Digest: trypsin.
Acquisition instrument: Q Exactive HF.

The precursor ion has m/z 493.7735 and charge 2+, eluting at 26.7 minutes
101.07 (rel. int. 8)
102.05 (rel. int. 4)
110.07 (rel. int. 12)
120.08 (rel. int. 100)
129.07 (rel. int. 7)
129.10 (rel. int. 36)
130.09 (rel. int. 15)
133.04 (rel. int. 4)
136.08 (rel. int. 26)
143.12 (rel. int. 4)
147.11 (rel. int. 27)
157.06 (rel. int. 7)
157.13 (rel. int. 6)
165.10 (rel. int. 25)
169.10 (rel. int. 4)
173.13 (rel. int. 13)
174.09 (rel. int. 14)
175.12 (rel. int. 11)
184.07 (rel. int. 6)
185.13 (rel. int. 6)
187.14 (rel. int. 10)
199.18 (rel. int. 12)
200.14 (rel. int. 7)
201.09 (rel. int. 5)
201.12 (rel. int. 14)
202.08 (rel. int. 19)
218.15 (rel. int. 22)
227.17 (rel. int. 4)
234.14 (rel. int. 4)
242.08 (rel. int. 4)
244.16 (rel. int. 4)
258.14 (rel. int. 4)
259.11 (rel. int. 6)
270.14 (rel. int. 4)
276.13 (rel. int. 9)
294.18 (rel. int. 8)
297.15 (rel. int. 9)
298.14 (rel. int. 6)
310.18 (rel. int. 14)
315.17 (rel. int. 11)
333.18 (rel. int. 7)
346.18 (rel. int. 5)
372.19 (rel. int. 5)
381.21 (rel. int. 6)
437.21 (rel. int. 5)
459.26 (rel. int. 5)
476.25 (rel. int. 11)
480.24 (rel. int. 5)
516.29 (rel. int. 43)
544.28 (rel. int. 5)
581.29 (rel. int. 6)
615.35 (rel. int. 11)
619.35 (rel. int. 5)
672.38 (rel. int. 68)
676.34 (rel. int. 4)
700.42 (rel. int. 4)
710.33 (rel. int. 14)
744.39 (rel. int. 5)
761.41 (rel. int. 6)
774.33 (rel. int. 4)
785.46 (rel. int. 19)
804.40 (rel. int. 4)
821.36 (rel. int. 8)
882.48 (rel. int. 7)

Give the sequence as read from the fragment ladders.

The precursor, m/z 493.7735 with charge state 2+, has neutral mass 985.532 Da.

y-ion ladder, read starting at the C-terminus, from H2O plus a proton (19.018):
y1 175.12: +156.10 = R
y3 346.18: +171.06 = a gap that may be G + N (this step gives no order)
y4 459.26: +113.08 = L/I
y5 516.29: +57.03 = G
y6 615.35: +99.06 = V
y7 672.38: +57.03 = G
y8 785.46: +113.08 = L/I
End of the y ladder to MH+: 201.08 = a gap that may be N + S (this step gives no order)

b series | from N-terminus | start H+ (1.007):
b2 202.08: +201.07 = a gap that may be N + S (this step gives no order)
b3 315.17: +113.09 = L/I
b4 372.19: +57.02 = G

These steps get as far as <gap 201.07>LGVGL<gap 171.06>R, leaving the gaps open. L = Leu or Ile.

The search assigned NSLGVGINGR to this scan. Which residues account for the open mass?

201.07 Da is NS, whose residues add up to 201.075.
171.06 Da is NG, whose residues add up to 171.064.
The peptide's calculated mass is 985.530 Da.

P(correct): 99%
Assignments: a2 at 174.09, y1 at 175.12, b2-H2O at 184.07, b2 at 202.08, internal-SLG at 258.14, b3-H2O at 297.15, b3-NH3 at 298.14, b3 at 315.17, y3 at 346.18, b4 at 372.19, y4 at 459.26, y5 at 516.29, y6 at 615.35, y7 at 672.38, y8 at 785.46